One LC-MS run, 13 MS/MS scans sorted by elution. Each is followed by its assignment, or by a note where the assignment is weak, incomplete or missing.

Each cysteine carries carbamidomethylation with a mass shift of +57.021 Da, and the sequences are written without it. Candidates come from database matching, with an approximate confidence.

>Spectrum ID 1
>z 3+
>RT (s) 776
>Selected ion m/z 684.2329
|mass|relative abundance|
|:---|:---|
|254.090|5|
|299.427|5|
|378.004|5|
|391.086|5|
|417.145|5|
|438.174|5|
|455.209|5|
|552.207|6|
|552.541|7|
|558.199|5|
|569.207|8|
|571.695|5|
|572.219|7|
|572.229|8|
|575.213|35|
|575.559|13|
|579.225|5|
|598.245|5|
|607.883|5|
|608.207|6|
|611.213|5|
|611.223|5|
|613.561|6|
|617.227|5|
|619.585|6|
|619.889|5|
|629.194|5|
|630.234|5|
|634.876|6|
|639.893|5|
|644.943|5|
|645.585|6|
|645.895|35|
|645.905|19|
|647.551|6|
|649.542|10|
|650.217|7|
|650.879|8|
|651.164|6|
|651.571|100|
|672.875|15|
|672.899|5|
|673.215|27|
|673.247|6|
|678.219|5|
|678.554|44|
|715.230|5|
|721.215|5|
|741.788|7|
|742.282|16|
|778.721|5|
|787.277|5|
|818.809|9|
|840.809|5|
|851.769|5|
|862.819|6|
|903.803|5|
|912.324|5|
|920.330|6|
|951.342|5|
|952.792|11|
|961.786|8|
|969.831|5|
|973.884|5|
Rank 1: NDS[+79.9663]GDHSDHMHYY[+79.9663]QGK
Match confidence: uncertain, 60%
Other candidates: NDS[+79.9663]GDHSDHMHY[+79.9663]YQGK, outside chance, 15%; NDSGDHS[+79.9663]DHMHYY[+79.9663]QGK, outside chance, 10%
Observed mass: 2049.677 Da
Fragment assignments (top candidate): 651.571: precursor-98^3 | 678.554: precursor-17^3 | 575.213: y4 | 952.792: b15^2 | 818.809: y13-18^2 | 572.229: y8^2 | 741.788: y11^2 | 552.541: y13^3 M+1 | 673.247: y10^2 | 608.207: b6-98 | 552.207: y13^3 | 903.803: b15-98^2 | 558.199: y4-17 | 438.174: y6^2 | 678.219: precursor-18^3

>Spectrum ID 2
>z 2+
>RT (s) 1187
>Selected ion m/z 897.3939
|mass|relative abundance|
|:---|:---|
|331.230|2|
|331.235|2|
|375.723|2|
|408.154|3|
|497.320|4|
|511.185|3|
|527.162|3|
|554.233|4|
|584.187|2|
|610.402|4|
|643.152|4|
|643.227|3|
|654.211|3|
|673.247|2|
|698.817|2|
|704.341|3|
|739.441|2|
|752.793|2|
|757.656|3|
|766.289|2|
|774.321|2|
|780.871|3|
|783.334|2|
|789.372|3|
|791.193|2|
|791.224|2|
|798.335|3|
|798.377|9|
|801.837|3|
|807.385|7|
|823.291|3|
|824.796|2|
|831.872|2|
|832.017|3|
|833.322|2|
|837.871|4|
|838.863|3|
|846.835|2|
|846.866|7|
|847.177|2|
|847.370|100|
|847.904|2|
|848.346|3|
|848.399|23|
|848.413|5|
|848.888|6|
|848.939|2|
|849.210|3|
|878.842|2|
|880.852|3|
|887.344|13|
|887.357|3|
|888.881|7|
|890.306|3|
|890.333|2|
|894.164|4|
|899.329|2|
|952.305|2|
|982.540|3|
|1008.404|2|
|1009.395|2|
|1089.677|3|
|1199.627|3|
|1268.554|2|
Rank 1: NQASDS[+79.9663]ENEELPKPR
Match confidence: uncertain, 55%
Other candidates: NQAS[+79.9663]DSENEELPKPR, outside chance, 35%
Observed mass: 1792.773 Da
Fragment assignments (top candidate): 848.399: precursor-98^2 | 888.881: precursor-17^2 | 497.320: y4 | 610.402: y5 | 982.540: y8 | 739.441: y6 | 752.793: b13-18^2

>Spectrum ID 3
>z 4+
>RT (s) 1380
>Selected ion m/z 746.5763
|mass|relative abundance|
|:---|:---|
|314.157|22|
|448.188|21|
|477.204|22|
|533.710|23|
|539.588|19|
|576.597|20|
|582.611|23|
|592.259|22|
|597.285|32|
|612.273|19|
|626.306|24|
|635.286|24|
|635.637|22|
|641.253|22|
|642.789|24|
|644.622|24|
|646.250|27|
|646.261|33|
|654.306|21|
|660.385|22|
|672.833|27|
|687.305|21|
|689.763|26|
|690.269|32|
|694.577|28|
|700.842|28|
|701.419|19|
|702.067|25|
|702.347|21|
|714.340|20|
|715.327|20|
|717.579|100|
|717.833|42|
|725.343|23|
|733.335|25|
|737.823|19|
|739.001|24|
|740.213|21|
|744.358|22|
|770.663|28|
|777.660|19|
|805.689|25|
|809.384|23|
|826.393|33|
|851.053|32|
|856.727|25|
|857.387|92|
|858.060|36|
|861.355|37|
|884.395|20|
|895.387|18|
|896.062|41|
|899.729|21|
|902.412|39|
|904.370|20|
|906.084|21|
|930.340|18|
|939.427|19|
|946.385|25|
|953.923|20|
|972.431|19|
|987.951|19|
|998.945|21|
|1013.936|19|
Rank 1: VAEPGAEATSS[+79.9663]TGEESGSEHPPAVPMHNK
Match confidence: uncertain, 40%
Other candidates: VAEPGAEATS[+79.9663]STGEESGSEHPPAVPMHNK, outside chance, 30%; VAEPGAEATSST[+79.9663]GEESGSEHPPAVPMHNK, outside chance, 15%
Observed mass: 2982.276 Da
Fragment assignments (top candidate): 826.393: b9 | 700.842: y13^2 | 946.385: b28^3 | 626.306: y5 | 635.286: y18^3 | 582.611: y16^3 | 725.343: b8 | 744.358: y14^2 | 654.306: b7 | 539.588: y15^3 | 895.387: y26^3

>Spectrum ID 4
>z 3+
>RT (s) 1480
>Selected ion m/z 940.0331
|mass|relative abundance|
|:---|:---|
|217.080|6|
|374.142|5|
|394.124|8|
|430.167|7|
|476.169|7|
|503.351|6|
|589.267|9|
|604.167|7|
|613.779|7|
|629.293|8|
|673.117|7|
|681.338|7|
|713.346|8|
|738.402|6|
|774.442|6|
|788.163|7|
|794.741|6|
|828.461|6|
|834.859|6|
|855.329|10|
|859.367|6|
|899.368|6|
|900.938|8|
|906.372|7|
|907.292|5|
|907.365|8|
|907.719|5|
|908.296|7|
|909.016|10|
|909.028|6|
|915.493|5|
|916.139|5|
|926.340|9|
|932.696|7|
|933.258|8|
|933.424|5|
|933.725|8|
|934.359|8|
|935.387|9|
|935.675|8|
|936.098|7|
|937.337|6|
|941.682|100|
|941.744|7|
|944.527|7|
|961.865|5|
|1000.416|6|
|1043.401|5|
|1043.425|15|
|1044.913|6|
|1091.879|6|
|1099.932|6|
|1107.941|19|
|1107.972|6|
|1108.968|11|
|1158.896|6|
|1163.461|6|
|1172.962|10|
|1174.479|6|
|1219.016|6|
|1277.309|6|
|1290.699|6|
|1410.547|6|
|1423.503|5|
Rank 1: DEETEESEY[+79.9663]DSEHENSEPVTNIR
Match confidence: uncertain, 55%
Observed mass: 2817.077 Da
Fragment assignments: 1107.941: y18^2 | 1043.425: y17^2 | 935.387: y15^2 | 934.359: precursor-17^3 | 907.365: precursor-98^3 | 1163.461: y19-18^2 | 217.080: a2 | 828.461: y7 | 915.493: y8

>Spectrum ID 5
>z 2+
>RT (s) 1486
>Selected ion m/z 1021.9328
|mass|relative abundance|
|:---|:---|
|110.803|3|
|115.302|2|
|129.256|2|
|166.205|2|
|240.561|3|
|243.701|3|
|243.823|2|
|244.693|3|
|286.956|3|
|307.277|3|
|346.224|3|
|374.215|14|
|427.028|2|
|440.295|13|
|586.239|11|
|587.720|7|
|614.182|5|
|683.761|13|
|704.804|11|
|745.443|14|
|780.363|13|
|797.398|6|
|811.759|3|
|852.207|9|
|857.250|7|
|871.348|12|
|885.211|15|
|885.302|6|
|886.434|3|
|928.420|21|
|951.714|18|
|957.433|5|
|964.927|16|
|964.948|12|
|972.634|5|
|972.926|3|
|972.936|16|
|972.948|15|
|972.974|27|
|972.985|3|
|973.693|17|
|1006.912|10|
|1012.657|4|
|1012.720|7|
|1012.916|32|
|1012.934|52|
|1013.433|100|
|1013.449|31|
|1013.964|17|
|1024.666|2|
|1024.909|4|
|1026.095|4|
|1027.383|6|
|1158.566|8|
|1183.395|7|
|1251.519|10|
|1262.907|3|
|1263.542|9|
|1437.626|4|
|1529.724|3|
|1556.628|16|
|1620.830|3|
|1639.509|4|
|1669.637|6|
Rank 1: ESSNSVS[+79.9663]NHQLSGFDQAR
Match confidence: outside chance, 30%
Other candidates: ESSNS[+79.9663]VSNHQLSGFDQAR, outside chance, 15%; ESS[+79.9663]NSVSNHQLSGFDQAR, outside chance, 5%; ES[+79.9663]SNSVSNHQLSGFDQAR, outside chance, 5%
Observed mass: 2041.851 Da
Fragment assignments (top candidate): 1013.433: precursor-18^2 M+1 | 1012.934: precursor-18^2 | 972.948: precursor-98^2 | 374.215: y3 | 780.363: y7 | 1158.566: y10 | 1669.637: b15 | 885.302: b8

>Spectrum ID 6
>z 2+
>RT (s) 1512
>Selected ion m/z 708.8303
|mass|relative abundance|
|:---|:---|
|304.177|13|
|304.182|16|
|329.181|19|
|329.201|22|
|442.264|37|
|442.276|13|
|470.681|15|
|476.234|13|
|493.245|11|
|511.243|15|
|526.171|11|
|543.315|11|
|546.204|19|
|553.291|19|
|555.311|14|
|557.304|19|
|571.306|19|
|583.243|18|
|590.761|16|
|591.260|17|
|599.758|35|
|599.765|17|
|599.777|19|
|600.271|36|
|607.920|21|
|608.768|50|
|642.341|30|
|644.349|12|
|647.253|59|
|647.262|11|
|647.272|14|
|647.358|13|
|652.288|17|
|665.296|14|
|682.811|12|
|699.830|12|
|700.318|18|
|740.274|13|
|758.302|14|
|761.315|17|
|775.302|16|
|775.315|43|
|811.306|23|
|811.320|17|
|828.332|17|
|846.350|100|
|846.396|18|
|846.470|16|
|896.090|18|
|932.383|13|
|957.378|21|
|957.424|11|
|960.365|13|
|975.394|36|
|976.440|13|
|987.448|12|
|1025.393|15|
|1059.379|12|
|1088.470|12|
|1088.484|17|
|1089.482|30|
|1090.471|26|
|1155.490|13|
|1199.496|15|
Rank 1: SLQLEAQTY[+79.9663]QR
Match confidence: secure, 99%
Mods: phosphorylation on Y9 | Elemental formula: C57H94N17O23P | Theoretical neutral mass: 1415.6446 Da | Precursor mass error: +1.0 ppm | Observed mass: 1415.646 Da
Fragment assignments: 846.350: y6 | 647.253: y4 | 608.768: y9^2 | 775.315: y5 | 442.264: b4 | 975.394: y7 | 642.341: b6 | 957.378: y7-18 | 553.291: b5-18 | 546.204: y3 | 571.306: b5 | 329.181: b3 | 700.318: precursor-17^2 | 828.332: y6-18 | 599.765: y9-18^2 | 1088.484: y8 | 1199.496: y9-17 | 699.830: precursor-18^2 | 543.315: a5

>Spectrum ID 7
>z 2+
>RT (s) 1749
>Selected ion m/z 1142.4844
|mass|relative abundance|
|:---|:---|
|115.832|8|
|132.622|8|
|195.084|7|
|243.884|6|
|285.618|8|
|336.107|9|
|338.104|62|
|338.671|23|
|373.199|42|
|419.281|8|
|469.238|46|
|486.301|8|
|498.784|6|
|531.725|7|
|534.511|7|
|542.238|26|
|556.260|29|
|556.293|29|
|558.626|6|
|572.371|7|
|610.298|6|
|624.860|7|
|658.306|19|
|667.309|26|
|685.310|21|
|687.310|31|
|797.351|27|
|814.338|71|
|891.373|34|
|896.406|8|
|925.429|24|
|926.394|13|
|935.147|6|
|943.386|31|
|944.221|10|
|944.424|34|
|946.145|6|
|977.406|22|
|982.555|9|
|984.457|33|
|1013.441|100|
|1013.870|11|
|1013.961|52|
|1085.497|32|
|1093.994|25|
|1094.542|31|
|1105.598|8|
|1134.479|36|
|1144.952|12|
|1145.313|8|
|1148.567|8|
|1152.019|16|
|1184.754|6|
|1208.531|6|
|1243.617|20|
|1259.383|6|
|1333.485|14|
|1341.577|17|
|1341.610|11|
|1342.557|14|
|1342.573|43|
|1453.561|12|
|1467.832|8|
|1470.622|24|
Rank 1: EEPLSEEEPCTSTAIAS[+79.9663]PEK
Match confidence: probable, 85%
Mods: phosphorylation on S17 | Elemental formula: C91H147N22O42PS | Theoretical neutral mass: 2282.9502 Da | Precursor mass error: +1.8 ppm | Observed mass: 2282.954 Da
Fragment assignments: 1013.441: y18^2 | 814.338: b7 | 469.238: b4 | 943.386: b8 | 556.260: b5 | 1470.622: y13 | 685.310: b6 | 1243.617: y12-98 | 1341.577: y12 | 896.406: y8

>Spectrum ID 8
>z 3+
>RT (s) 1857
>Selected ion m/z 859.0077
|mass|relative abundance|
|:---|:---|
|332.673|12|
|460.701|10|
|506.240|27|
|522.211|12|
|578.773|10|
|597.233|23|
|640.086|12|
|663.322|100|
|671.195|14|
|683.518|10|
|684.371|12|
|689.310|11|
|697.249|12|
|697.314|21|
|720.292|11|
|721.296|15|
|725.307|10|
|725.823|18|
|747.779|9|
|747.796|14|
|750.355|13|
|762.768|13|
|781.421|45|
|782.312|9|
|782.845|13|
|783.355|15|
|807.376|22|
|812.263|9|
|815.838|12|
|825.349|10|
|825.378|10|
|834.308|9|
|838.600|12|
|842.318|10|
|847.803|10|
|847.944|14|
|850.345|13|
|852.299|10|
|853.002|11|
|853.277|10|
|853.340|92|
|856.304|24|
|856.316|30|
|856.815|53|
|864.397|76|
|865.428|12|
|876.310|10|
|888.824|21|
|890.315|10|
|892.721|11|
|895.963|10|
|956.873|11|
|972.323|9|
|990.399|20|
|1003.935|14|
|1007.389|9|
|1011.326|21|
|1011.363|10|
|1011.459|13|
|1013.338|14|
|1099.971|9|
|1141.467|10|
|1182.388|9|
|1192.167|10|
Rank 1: GFGDGYNGY[+79.9663]GGGPGGGNFGGSPGYGGGR
Match confidence: favoured, 75%
Other candidates: GFGDGY[+79.9663]NGYGGGPGGGNFGGSPGYGGGR, outside chance, 10%
Observed mass: 2574.001 Da
Fragment assignments (top candidate): 663.322: y7 | 853.340: precursor-17^3 | 864.397: y10 | 506.240: y11^2 | 597.233: b6 | 807.376: y9 | 697.314: y16^2 | 1011.326: b9 | 725.823: y17^2 | 750.355: y8 | 782.845: y19^2 | 1011.459: y11 | 853.002: precursor-18^3 | 1182.388: b12

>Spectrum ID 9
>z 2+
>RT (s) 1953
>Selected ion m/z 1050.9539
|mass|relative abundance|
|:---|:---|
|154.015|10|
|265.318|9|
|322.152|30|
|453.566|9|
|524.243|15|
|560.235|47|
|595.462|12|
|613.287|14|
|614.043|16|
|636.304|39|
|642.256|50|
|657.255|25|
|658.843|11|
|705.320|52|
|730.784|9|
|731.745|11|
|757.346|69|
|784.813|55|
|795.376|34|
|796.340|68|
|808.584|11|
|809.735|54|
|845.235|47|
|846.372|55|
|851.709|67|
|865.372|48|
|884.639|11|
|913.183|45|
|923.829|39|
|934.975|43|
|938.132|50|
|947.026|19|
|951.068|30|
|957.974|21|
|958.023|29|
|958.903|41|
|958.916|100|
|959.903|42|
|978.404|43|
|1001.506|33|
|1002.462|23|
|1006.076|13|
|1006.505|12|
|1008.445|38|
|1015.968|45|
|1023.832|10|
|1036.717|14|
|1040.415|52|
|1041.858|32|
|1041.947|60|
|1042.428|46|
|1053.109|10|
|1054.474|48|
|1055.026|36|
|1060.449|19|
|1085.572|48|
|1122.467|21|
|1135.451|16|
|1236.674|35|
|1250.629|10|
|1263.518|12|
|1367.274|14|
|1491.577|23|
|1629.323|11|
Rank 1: SPHISNCSVASDY[+79.9663]LDLDK
Match confidence: probable, 85%
Mods: phosphorylation on Y13 | Elemental formula: C85H134N23O35PS | Theoretical neutral mass: 2099.8871 Da | Precursor mass error: +2.9 ppm | Observed mass: 2099.893 Da
Fragment assignments: 796.340: b7 | 1041.947: precursor-18^2 | 846.372: y6 | 865.372: b8-18 | 560.235: y9^2 | 1042.428: precursor-17^2 | 958.903: y16^2 | 636.304: b6 | 322.152: b3

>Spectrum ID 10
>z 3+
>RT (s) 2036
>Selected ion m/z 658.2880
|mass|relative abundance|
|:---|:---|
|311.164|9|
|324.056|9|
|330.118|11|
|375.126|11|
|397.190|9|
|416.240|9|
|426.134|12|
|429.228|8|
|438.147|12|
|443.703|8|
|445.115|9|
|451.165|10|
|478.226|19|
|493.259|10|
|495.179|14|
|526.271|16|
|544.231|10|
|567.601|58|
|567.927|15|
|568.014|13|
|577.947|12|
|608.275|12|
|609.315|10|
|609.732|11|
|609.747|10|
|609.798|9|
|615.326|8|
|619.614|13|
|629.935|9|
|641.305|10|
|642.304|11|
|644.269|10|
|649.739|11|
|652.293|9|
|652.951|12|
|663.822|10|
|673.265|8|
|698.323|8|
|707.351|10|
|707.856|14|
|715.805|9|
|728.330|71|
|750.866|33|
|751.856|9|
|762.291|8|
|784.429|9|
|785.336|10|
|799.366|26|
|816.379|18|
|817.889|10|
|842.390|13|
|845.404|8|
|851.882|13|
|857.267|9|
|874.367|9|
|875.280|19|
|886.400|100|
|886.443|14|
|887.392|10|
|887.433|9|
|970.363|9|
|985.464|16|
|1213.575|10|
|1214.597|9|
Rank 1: S[+79.9663]SSMSSIDLVSASDDVHR
Match confidence: uncertain, 45%
Other candidates: SS[+79.9663]SMSSIDLVSASDDVHR, outside chance, 25%; SSS[+79.9663]MSSIDLVSASDDVHR, outside chance, 20%
Observed mass: 1971.842 Da
Fragment assignments (top candidate): 886.400: y8 | 728.330: y6 | 750.866: y14^2 | 799.366: y7 | 875.280: b8 | 816.379: y15^2 | 985.464: y9 | 526.271: y4 | 707.856: y13^2 M+1 | 641.305: y5 | 707.351: y13^2 | 1213.575: y11 | 857.267: b8-18 | 324.056: b3-18 | 970.363: b9-18 | 443.703: y8^2

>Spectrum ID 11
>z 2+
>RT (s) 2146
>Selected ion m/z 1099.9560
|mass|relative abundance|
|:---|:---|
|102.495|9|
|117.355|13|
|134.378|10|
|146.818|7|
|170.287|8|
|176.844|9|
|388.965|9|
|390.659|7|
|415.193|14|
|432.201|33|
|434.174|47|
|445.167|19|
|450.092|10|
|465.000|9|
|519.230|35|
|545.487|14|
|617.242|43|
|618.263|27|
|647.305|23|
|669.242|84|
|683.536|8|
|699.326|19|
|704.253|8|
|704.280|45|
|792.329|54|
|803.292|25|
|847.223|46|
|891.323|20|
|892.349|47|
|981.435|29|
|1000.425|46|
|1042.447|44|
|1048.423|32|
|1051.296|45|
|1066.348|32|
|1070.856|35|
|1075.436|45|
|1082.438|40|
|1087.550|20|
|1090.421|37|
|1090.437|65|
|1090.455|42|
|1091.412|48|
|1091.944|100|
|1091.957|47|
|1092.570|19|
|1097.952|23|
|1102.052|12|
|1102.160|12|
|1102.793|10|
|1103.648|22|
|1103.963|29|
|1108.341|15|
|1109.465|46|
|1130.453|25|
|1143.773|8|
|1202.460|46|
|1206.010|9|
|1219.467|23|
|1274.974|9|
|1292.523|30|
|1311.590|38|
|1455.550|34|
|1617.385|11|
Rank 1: NSNVDSSYLESLY[+79.9663]QSCPR
Match confidence: uncertain, 50%
Other candidates: NSNVDSSYLESLYQS[+79.9663]CPR, outside chance, 30%; NSNVDSSYLES[+79.9663]LYQSCPR, outside chance, 5%
Observed mass: 2197.897 Da
Fragment assignments (top candidate): 1090.437: y8 | 1109.465: b10 | 1202.460: y9-17 | 704.280: b7 | 617.242: b6 | 519.230: y4 | 432.201: y3 | 1219.467: y9 | 647.305: y5 | 415.193: b4

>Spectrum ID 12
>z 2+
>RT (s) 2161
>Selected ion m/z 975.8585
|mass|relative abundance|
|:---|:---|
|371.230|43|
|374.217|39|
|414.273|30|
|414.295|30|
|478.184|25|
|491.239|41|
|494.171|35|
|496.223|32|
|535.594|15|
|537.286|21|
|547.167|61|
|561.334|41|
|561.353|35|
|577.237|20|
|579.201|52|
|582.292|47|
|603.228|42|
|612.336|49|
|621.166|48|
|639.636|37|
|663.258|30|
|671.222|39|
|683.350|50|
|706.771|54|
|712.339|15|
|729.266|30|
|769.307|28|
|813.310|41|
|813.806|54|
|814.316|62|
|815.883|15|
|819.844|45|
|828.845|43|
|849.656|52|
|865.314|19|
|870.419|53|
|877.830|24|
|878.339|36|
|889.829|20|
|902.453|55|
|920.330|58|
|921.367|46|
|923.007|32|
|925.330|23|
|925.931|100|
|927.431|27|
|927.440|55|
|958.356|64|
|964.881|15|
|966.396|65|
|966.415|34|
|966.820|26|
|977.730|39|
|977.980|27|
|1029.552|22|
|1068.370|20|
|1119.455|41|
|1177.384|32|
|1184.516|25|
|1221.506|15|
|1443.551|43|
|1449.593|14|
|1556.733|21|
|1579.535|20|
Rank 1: SSSFSSWDDSSDSY[+79.9663]WK
Match confidence: uncertain, 55%
Observed mass: 1949.702 Da
Fragment assignments: 663.258: y4 | 769.307: b7 | 478.184: b5-18 | 1068.370: b10-18 | 865.314: y6

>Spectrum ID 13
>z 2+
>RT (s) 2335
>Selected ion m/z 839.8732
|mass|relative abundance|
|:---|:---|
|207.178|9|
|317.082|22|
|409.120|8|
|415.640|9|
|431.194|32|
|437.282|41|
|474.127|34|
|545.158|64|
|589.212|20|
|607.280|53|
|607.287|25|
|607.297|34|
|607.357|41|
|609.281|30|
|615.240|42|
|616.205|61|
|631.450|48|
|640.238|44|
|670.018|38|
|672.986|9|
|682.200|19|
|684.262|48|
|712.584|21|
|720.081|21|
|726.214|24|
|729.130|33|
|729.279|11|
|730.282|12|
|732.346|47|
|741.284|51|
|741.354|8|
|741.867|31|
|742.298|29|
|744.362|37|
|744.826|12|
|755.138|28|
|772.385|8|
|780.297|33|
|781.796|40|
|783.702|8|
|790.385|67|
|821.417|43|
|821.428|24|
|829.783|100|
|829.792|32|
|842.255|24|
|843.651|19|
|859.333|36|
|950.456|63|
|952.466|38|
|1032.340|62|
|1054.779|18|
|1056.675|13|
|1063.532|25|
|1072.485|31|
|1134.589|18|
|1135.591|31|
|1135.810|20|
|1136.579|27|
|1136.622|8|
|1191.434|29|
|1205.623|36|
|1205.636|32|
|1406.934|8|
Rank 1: TY[+79.9663]EAALETIQNMSK
Match confidence: probable, 90%
Mods: phosphorylation on Y2 | Elemental formula: C68H112N17O28PS | Theoretical neutral mass: 1677.7321 Da | Precursor mass error: -0.2 ppm | Observed mass: 1677.732 Da
Fragment assignments: 545.158: b4 | 950.456: y8 | 616.205: b5 | 821.417: y7 | 1205.623: y11 | 474.127: b3 | 607.287: y5 | 1063.532: y9 | 1134.589: y10 | 729.279: b6

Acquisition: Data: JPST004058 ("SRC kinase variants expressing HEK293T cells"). Sample from Homo sapiens. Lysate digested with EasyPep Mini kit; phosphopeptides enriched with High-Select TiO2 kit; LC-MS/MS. Recorded for this sample: strain: HEK293T; material: cell lysate; extract: TiO2 phosphopeptide enrichment. Digest: trypsin.